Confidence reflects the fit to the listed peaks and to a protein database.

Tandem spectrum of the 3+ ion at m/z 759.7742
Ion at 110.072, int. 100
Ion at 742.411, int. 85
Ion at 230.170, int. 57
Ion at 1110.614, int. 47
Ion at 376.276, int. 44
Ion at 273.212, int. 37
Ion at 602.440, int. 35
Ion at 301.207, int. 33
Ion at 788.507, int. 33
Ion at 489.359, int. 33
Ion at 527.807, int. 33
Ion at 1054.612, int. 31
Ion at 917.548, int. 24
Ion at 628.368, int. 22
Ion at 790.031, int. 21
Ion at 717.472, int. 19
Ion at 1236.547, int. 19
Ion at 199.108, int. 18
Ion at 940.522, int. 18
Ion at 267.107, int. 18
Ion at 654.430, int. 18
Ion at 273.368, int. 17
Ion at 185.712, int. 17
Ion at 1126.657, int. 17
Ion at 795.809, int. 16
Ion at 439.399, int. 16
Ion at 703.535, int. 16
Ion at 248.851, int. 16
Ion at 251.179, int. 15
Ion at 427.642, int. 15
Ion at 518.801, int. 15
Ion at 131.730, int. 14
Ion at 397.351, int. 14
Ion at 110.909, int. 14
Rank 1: (tmt)-APMVNPTLGIHEADLLK(tmt)
ID confidence: confident
Chemical formula: C97[13C]8H175N23[15N]2O28S; Calculated mass: 2276.2968 Da; Explained intensity: 72%; Bonds covered: 11 of 16; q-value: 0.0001; Order not shown by the fragments: P2-V4, P6-G9
Matched peaks:
Ion at 110.072, int. 100 = H immonium
Ion at 742.411, int. 85 = b5
Ion at 230.170, int. 57 = whole tag
Ion at 1110.614, int. 47 = b9
Ion at 376.276, int. 44 = y1
Ion at 273.212, int. 37 = a1
Ion at 602.440, int. 35 = y3
Ion at 301.207, int. 33 = b1
Ion at 788.507, int. 33 = y5
Ion at 489.359, int. 33 = y2
Ion at 527.807, int. 33 = y7++
Ion at 1054.612, int. 31 = y7
Ion at 917.548, int. 24 = y6
Ion at 628.368, int. 22 = b4
Ion at 790.031, int. 21 = ?
Ion at 717.472, int. 19 = y4
Ion at 1236.547, int. 19 = ?
Ion at 199.108, int. 18 = PT internal
Ion at 940.522, int. 18 = ?
Ion at 267.107, int. 18 = HE internal
Ion at 654.430, int. 18 = ?
Ion at 273.368, int. 17 = ?
Ion at 185.712, int. 17 = ?
Ion at 1126.657, int. 17 = ?
Ion at 795.809, int. 16 = ?
Ion at 439.399, int. 16 = ?
Ion at 703.535, int. 16 = ?
Ion at 248.851, int. 16 = ?
Ion at 251.179, int. 15 = ?
Ion at 427.642, int. 15 = ?
Ion at 518.801, int. 15 = y7-H2O++
Ion at 131.730, int. 14 = ?
Ion at 397.351, int. 14 = ?
Ion at 110.909, int. 14 = ?

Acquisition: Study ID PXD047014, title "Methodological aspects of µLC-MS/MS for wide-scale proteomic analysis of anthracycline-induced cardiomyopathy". Sample from Oryctolagus cuniculus. Recorded for this sample: strain: New Zealand White; material: left ventricular myocardium; tmt channels: daunorubicin-treated and saline control, 3 animals each. Proteolytic enzyme: trypsin. The spectra come from Q Exactive, and fragmentation was by HCD.